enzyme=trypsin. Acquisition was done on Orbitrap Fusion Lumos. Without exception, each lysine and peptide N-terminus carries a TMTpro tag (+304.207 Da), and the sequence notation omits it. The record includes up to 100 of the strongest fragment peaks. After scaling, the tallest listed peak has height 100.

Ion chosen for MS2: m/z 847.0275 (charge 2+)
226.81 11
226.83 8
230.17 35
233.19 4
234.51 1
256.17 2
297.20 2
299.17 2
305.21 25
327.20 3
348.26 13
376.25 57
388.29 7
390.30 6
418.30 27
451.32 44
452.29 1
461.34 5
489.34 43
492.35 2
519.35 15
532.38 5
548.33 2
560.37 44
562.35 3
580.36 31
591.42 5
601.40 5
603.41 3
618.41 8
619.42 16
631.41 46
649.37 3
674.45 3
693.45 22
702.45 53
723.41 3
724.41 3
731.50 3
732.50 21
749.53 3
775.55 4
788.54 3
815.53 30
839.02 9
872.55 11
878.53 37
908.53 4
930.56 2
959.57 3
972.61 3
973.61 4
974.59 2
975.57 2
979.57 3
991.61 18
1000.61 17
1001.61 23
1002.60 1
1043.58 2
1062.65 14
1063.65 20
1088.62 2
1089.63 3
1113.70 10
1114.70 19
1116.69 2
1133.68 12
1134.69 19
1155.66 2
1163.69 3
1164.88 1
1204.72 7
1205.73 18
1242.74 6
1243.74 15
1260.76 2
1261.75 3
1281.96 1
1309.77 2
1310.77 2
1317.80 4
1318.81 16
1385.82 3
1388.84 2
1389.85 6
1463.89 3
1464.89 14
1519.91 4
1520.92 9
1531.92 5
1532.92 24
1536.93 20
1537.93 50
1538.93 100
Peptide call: ALAAALGQIEK
Estimated probability: 99%
Elemental formula: C64[13C]14H135N15[15N]4O21 | Calculated monoisotopic mass: 1692.0431 Da | Precursor mass error: -1.6 ppm | Matched intensity: 48% | Residues the ladder does not order: none
Marked peaks: 256.17 -> internal LAA, 299.17 -> internal LGQ, 305.21 -> whole tag, 327.20 -> internal LAAA, 348.26 -> a1, 376.25 -> b1, 451.32 -> y1, 461.34 -> a2, 489.34 -> b2, 532.38 -> a3, 560.37 -> b3, 562.35 -> y2-H2O, 580.36 -> y2, 603.41 -> a4, 631.41 -> b4, 674.45 -> a5, 693.45 -> y3, 702.45 -> b5, 815.53 -> b6, 872.55 -> b7, 878.53 -> y5, 972.61 -> a8, 973.61 -> a8+i, 991.61 -> y6, 1000.61 -> b8, 1062.65 -> y7, 1113.70 -> b9, 1133.68 -> y8, 1204.72 -> y9, 1242.74 -> b10, 1317.80 -> y10